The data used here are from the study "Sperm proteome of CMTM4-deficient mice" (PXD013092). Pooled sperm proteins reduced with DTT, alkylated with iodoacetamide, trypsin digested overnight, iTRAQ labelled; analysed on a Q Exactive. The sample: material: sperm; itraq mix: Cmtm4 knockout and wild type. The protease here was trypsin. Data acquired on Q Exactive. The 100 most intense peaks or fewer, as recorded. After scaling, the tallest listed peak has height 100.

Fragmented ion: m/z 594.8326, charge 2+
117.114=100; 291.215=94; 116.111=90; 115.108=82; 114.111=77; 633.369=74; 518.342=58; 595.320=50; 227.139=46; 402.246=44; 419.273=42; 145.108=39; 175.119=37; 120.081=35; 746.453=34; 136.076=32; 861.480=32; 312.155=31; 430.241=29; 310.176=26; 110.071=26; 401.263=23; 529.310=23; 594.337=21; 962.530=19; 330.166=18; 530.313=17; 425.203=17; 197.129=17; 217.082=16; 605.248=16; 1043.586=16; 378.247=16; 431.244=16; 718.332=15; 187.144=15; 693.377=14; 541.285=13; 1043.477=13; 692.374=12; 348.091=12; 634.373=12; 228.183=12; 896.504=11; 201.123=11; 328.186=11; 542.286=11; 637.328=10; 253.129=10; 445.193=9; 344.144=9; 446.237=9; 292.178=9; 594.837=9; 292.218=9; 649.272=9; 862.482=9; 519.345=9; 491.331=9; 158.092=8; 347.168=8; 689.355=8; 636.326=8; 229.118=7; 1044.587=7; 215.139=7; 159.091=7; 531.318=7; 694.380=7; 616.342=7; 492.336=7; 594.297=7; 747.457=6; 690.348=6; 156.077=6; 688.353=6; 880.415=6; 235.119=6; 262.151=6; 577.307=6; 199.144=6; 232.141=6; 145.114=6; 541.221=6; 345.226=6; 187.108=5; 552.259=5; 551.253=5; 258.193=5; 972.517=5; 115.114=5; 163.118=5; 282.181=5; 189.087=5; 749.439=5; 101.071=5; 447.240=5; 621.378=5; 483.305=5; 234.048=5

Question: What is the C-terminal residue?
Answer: Lysine, written K.

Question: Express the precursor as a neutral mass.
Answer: 1187.651 Da, calculated as (m/z − 1.00728) × 2.

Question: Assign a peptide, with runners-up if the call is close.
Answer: [+42.0106]-ALTDIDVQK[+144.1021] [near certain, 99%]

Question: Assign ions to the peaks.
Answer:
101.071 imm. Q
114.111 reporter ion
115.108 reporter ion
115.114 reporter ion
116.111 reporter ion
117.114 reporter ion
145.108 cleaved tag
199.144 a(2)
227.139 b(2)
291.215 y(1)
292.218 y(1) M+1
310.176 b(3)-H2O
312.155 internal LTD-H2O
328.186 b(3)
330.166 internal LTD
344.144 internal DID
401.263 y(2)-H2O
402.246 y(2)-NH3
419.273 y(2)
425.203 b(4)-H2O
445.193 internal TDID
518.342 y(3)
519.345 y(3) M+1
594.837 precursor^2
616.342 y(4)-NH3
633.369 y(4)
634.373 y(4) M+1
746.453 y(5)
747.457 y(5) M+1
861.480 y(6)
862.482 y(6) M+1
962.530 y(7)

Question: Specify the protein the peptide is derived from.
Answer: V-type proton ATPase subunit E 2 (Atp6v1e2, Q9D593), residues 2 to 10.

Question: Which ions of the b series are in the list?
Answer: b2 and b3.

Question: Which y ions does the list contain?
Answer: y1, y2, y3, y4, y5, y6 and y7.

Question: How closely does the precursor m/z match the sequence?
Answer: The calculated m/z is 594.8333, so the error is -1.1 ppm.